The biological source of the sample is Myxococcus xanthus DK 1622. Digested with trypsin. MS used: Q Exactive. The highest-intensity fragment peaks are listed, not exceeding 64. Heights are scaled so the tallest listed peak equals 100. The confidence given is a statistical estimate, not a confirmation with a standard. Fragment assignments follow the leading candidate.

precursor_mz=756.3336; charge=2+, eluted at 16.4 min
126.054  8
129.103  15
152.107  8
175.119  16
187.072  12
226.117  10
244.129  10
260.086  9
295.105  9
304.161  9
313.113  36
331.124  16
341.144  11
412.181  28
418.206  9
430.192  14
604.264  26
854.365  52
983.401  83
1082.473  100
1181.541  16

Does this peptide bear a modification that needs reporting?
No modifications to list.

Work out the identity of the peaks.
y1 at 175.119, b2 at 187.072, internal-GSV-18 at 226.117, internal-GSV at 244.129, internal-DGS at 260.086, y2 at 304.161, b4-18 at 313.113, b4 at 331.124, b5-18 at 412.181, y3 at 418.206, b5 at 430.192, y5 at 604.264, y7 at 854.365, y8 at 983.401, y9 at 1082.473, y10 at 1181.541

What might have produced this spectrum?
ADGSVVESYGENER
Posterior probability: 99%

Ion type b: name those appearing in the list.
b2, b4 and b5.